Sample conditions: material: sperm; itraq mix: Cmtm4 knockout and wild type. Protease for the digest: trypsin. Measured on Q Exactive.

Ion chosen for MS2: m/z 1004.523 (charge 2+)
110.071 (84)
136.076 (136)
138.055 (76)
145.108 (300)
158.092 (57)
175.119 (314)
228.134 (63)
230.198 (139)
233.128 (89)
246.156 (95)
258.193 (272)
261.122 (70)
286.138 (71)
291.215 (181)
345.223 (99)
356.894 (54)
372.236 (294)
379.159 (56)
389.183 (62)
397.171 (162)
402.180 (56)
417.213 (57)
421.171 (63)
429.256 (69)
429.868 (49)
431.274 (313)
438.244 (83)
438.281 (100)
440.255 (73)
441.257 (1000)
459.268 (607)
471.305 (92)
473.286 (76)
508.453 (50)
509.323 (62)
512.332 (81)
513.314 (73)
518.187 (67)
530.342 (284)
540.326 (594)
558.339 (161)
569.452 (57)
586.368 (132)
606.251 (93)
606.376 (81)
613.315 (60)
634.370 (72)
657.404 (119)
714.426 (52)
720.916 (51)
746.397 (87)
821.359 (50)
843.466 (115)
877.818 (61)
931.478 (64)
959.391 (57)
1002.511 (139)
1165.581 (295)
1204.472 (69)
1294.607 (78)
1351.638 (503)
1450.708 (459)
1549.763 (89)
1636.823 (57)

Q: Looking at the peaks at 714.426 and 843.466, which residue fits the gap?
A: The separation is 129.040, consistent with glutamate (E) at residue mass 129.043.

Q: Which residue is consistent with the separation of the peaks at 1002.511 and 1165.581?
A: Spacing 163.070 -> tyrosine (Y), residue mass 163.063.

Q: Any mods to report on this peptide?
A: Yes, list an iTRAQ 4-plex tag on the N-terminus and carbamidomethylation on C12.

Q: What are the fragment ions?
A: {"441.257": "b3-H2O", "459.268": "b3", "540.326": "b4-H2O", "1351.638": "y12", "1450.708": "y13", "175.119": "y1", "431.274": "a3", "145.108": "cleaved tag", "1165.581": "y10", "372.236": "b2", "530.342": "a4", "258.193": "b1", "558.339": "b4", "1002.511": "y9", "230.198": "a1", "136.076": "imm. Y", "586.368": "y5", "657.404": "b5", "843.466": "b7", "345.223": "y3", "246.156": "y2", "1549.763": "y14", "746.397": "y6", "1294.607": "y11", "473.286": "y4", "286.138": "internal-VGE", "931.478": "y8", "228.134": "internal-QV", "421.171": "internal-GEYA", "1636.823": "y15", "158.092": "y1-NH3", "402.180": "internal-C[+57.0215]LQ", "714.426": "b6"}

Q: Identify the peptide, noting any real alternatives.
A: [+144.1021]-LNSVVGEYANAC[+57.0215]LQVAR (prob. 0.99)

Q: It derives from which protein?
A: Isoamyl acetate-hydrolyzing esterase 1 homolog (Iah1, Q9DB29), residues 155 to 171.